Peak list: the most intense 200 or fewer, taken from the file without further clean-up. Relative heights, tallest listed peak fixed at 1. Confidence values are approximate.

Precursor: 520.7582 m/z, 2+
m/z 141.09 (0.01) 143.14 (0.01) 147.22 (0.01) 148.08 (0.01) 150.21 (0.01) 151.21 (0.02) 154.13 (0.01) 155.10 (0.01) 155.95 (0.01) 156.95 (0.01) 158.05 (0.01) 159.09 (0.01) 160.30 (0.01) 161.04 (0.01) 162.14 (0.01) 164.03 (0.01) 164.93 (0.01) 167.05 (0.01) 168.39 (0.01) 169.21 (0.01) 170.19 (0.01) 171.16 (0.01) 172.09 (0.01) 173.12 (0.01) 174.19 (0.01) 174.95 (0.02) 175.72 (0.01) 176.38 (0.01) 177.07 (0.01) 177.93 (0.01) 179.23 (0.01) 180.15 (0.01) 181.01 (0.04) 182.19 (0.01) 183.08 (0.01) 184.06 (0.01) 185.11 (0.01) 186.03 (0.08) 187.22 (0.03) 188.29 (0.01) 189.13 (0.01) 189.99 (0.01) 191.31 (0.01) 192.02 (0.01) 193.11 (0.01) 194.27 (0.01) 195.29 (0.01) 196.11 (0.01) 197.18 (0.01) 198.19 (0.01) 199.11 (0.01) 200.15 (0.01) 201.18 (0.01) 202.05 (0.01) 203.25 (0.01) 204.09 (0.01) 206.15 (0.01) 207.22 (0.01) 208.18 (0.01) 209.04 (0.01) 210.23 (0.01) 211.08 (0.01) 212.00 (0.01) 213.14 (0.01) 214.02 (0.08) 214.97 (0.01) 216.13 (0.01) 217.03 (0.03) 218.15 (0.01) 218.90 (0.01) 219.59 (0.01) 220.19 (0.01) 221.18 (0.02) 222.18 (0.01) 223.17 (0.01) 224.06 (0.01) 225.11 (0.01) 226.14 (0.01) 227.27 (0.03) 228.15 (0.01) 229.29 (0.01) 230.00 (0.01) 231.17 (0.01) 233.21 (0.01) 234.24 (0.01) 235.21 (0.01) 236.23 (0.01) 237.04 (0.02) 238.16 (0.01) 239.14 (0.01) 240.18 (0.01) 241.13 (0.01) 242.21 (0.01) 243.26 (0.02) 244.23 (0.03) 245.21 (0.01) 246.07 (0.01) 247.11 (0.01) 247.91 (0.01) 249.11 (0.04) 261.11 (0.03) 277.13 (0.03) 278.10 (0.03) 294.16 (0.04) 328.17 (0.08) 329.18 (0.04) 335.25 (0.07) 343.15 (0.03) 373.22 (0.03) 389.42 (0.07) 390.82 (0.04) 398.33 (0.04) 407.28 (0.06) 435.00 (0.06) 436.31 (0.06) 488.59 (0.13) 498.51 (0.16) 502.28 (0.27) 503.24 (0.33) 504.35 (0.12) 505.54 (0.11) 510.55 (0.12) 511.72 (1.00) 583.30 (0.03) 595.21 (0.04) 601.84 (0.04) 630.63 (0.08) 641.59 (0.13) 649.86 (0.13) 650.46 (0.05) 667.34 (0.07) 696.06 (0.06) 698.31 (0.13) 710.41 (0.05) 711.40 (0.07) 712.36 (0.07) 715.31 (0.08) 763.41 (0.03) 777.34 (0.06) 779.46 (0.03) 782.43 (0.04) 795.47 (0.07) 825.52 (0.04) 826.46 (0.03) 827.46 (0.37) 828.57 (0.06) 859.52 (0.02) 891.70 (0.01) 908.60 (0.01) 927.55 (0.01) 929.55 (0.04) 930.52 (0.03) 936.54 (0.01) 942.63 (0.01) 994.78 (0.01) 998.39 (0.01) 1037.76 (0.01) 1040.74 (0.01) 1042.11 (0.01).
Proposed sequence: NVEDFTGPR(+6) - 99%
PTMs: a heavy SILAC label on R9
Chemical formula: C38[13C]6H67N13O16
Precursor error: -1.1 ppm
Explained intensity: 35%
Cleavages seen: 7 of 8
Protein: Signal peptidase complex subunit 3 (SPCS3, P61009)
Species: Homo sapiens
Identified fragments:
181.01 y1
186.03 a2
214.02 b2
261.11 y2-NH3
335.25 y3
343.15 b3
436.31 y4
511.72 precursor-H2O 2+
583.30 y5
698.31 y6
763.41 b7
827.46 y7
828.57 y7 iso1

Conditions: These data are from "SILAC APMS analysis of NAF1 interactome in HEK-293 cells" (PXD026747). Sample source (organism): Homo sapiens. Sample conditions: strain: Flp-In T-REx 293; material: cells; time: 3 h induction. The proteins were cleaved with trypsin. Instrument | LTQ Orbitrap Elite. Fragments were measured at unit resolution, so match them within 0.5 m/z.